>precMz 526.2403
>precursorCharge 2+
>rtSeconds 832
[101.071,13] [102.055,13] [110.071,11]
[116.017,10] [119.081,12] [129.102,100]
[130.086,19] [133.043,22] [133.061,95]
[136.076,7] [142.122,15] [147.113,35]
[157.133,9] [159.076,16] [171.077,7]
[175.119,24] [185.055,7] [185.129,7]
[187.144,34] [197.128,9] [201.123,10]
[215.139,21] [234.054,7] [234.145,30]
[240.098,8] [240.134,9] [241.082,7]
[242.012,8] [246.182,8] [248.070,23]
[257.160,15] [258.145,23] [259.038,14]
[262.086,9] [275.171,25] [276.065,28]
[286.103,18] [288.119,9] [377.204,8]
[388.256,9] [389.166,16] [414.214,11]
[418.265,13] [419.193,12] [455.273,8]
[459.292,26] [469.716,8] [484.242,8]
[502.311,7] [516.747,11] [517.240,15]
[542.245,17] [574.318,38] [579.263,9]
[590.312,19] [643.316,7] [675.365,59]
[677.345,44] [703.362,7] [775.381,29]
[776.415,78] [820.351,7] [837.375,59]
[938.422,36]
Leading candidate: DC(+57.02)TTDALQK
Confidence: near certain, 99%
Lower-ranked matches: -
Molecular formula: C41H70N12O18S
Calculated mass: 1050.4652 Da
Explained intensity: 41%
Source protein: Coiled-coil domain-containing protein 141 (CCDC141, Q6ZP82)
Species: Homo sapiens
Measured neutral mass: 1050.466 Da
Peak identities:
| m/z | ion |
|---|---|
| 129.102 | y1-H2O |
| 776.415 | y7 |
| 675.365 | y6 |
| 574.318 | y5 |
| 147.113 | y1 |
| 276.065 | b2 |
| 459.292 | y4 |
| 275.171 | y2 |
| 248.070 | a2 |
| 258.145 | y2-NH3 |
| 133.043 | imm C(cam) |
| 130.086 | y1-NH3 |
| 389.166 | TTDA internal |
| 257.160 | y2-H2O |
| 101.071 | imm Q |
| 388.256 | y3 |
| 288.119 | TDA internal |

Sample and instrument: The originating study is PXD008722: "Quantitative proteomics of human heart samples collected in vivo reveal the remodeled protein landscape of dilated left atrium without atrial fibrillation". The sample was sourced from Homo sapiens. Recorded for this sample: material: right atrium biopsy; clinical group: mitral valve regurgitation; fraction: 6. Digested with trypsin. The spectra come from Q Exactive, and fragmentation was by HCD.